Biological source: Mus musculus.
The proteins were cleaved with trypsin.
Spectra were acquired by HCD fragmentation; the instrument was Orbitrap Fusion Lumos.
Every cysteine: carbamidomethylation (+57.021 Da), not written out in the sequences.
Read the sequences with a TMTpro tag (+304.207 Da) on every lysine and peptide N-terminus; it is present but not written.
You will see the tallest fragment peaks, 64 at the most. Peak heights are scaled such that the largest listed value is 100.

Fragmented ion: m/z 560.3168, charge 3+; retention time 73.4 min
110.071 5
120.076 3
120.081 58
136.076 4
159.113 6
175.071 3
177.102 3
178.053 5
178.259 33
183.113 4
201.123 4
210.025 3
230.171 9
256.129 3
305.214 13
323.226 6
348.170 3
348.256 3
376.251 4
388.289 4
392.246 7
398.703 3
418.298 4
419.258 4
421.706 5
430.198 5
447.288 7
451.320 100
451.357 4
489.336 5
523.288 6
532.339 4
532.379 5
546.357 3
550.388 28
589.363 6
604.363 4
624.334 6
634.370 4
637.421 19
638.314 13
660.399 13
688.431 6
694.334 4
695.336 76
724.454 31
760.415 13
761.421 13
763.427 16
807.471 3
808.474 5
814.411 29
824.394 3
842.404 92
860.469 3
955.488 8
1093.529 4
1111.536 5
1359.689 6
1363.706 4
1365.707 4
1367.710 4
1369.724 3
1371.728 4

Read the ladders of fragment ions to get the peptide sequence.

Neutral precursor mass: 1677.929 Da, from m/z 560.3168 at charge 3+.

y series, C-terminal end first, starting from the mass of water plus a proton (19.018):
y1 451.320: +432.302 = K(+304.21)
y2 550.388: +99.068 = V
y3 637.421: +87.033 = S
y4 724.454: +87.033 = S
Step from the final y ion to the whole peptide (MH+): 954.48 = a gap, left open

Beginning at a proton (1.007), read the b ions from the N-terminus:
b1 392.246: +391.239 = S with the terminal +304.21
b2 523.288: +131.042 = M
b3 638.314: +115.026 = D
b4 695.336: +57.022 = G
b5 842.404: +147.068 = F
b6 955.488: +113.084 = L/I

This spectrum was matched to SMDGFLSSVK, which has a computed mass of 1677.926 Da. The ladders do not distinguish L from I.

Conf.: confident, 99%
Explained peaks: 451.32 = y1+, 842.40 = b5+, 695.34 = b4+, 120.08 = imm F, 724.45 = y4+, 814.41 = a5+, 550.39 = y2+, 637.42 = y3+, 305.21 = tag ion, 638.31 = b3+, 955.49 = b6+, 392.25 = b1+, 523.29 = b2+, 532.38 = y2-H2O+, 1111.54 = b8-H2O+, 201.12 = int LS, 183.11 = int LS-H2O, 824.39 = b5-H2O+, 175.07 = int SS